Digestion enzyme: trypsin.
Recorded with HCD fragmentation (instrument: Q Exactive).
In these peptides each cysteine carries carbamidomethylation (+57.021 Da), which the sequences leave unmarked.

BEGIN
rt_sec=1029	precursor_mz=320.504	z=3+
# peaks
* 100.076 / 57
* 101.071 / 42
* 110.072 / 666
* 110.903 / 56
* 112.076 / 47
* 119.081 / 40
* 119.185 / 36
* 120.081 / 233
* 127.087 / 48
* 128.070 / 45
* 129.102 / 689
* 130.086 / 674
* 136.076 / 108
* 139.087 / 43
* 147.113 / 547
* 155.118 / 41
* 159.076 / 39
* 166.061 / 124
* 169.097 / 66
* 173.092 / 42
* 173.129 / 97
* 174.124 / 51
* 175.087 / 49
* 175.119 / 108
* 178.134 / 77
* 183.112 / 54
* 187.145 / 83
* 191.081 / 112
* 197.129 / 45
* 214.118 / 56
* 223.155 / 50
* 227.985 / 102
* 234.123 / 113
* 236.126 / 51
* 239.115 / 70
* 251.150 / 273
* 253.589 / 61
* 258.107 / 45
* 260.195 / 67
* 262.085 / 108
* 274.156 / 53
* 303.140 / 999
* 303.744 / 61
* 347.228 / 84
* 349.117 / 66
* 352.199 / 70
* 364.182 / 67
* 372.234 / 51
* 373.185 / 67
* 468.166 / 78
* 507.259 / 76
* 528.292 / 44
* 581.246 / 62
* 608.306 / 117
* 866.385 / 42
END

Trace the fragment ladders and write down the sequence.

Precursor m/z 320.504 at 3+ works out to 958.490 Da neutral mass.

In the y series, reading runs from the C-terminus and begins at water plus a proton (19.018):
y1 147.113: +128.095 = K
y2 260.195: +113.082 = L/I
y3 347.228: +87.033 = S
y4 507.259: +160.031 = C(+57.02)
y5 608.306: +101.047 = T
Remaining mass between the last y ion and MH+: 351.19 = a gap of unknown composition

Together the steps give [gap 351.19]TCSLK, with each open stretch written as its mass. Each L may be isoleucine.

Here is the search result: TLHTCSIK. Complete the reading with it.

351.19: TLH, 351.191 by calculation
Peptide mass: 958.491 Da (calculated).

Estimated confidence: 99%
Labelled peaks: 110.072 -> immonium H, 129.102 -> y1-H2O, 130.086 -> y1-NH3, 147.113 -> y1, 187.145 -> a2, 197.129 -> b2-H2O, 260.195 -> y2, 347.228 -> y3, 349.117 -> int TCS, 352.199 -> b3, 364.182 -> y6-H2O++, 373.185 -> y6++, 507.259 -> y4, 608.306 -> y5